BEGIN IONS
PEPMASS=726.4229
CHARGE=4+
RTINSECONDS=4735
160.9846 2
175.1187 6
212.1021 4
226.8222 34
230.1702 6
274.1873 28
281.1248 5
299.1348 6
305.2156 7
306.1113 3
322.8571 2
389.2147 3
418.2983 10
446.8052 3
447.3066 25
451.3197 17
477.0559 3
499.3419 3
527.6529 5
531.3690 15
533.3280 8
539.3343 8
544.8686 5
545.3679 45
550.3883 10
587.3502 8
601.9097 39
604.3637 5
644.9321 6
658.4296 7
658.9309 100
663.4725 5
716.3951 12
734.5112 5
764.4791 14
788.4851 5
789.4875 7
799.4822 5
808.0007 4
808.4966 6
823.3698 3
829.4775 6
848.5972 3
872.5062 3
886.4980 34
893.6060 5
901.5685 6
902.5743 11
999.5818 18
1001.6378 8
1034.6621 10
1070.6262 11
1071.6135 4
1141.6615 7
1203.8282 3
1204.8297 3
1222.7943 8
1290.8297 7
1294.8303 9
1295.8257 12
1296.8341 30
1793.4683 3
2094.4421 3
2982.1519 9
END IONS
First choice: (tmtpro)-GK(tmtpro)VPVINPNSM(ox)AALGIEVVDVR 99%
Chemical formula: C116[13C]14H222N30[15N]4O37S
Matched intensity: 57%
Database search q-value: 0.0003
Order not shown by the fragments: G1-V3, P4-V5, P8-N9
Annotation:
m/z 658.9309: b7²⁺
m/z 545.3679: b5²⁺
m/z 601.9097: b6²⁺
m/z 886.4980: y8
m/z 274.1873: y2
m/z 447.3066: b3²⁺
m/z 999.5818: y9
m/z 764.4791: b9²⁺
m/z 716.3951: y6
m/z 1070.6262: y10
m/z 587.3502: y5
m/z 1141.6615: y11
m/z 305.2156: cleaved tag
m/z 829.4775: y7
m/z 808.4966: b10²⁺+i
m/z 175.1187: y1
m/z 299.1348: internal PNS
m/z 281.1248: internal PNS-H2O
m/z 799.4822: b10-NH3²⁺
m/z 893.6060: b3
m/z 808.0007: b10²⁺
m/z 212.1021: internal NP
m/z 872.5062: b11-H2O²⁺
m/z 389.2147: y3
m/z 306.1113: internal SM(ox)A
Likely co-fragmented peptide: (tmtpro)-LGELAIVK(tmtpro) (2+), giving y1 451.3197, y2 550.3883, b3 604.3637, y3 663.4725, y4 734.5112, b5 788.4851, b6 901.5685

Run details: The proteins had been digested by trypsin. The peptides were measured on Orbitrap Fusion Lumos.